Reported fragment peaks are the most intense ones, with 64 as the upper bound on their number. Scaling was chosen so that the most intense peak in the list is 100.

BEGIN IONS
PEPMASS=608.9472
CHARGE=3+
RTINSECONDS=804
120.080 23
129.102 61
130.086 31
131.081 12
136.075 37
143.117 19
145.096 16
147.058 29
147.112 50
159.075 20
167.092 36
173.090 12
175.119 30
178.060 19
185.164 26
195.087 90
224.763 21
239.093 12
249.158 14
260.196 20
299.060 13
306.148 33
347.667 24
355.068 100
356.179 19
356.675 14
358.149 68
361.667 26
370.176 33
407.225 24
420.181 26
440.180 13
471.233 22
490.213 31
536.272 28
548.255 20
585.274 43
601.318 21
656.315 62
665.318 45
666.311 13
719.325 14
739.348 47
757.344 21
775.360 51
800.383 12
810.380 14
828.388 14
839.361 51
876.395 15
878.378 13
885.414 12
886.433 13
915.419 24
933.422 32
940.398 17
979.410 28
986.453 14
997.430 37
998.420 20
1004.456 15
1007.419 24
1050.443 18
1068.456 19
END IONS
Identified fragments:
| m/z | ion |
|---|---|
| 147.112 | y(1) +K |
| 260.196 | y(2) +I |
| 407.225 | y(3) +M(+15.99) |
| 536.272 | y(4) +E |
| 665.318 | y(5) +E |
| 839.361 | y(6) +C(+71.04) |
| 420.181 | y(6)^2 |
| 940.398 | y(7) +T |
| 997.430 | y(8) +G |
| 1068.456 | y(9) +A |
| 195.087 | b(2) +GH |
| 358.149 | b(3) +Y |
| 471.233 | b(4) +L |
| 585.274 | b(5) +N |
| 656.315 | b(6) +A |
| 757.344 | b(7) +T |
| 828.388 | b(8) +A |
| 885.414 | b(9) +G |
| 986.453 | b(10) +T |
| 129.102 | y(1)-18 |
| 130.086 | y(1)-17 |
| 601.318 | y(5)-64 |
| 775.360 | y(6)-64 |
| 979.410 | y(8)-18 |
| 490.213 | y(8)-18^2 |
| 1050.443 | y(9)-18 |
| 739.348 | b(7)-18 |
| 370.176 | b(7)-18^2 |
| 810.380 | b(8)-18 |
| 167.092 | a(2) |
| 131.081 | GT-28 internal |
| 145.096 | AT-28 internal |
| 159.075 | GT internal |
| 173.090 | AT internal |
| 136.075 | imm Y |
Candidates: {"GHYLNATAGTC(+71.04)EEM(+15.99)IK": "45%", "GHYLNATAGTC(+71.04)EEM(+15.99)LK": "45%"}
I/L variants: identical fragment masses.

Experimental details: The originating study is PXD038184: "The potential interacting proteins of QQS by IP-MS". The material is from Arabidopsis thaliana. Experimental condition: material: anthers; time: flower stage 12-15; extract: immunoprecipitate. Digested with trypsin. Spectra were acquired by HCD fragmentation; the instrument was LTQ.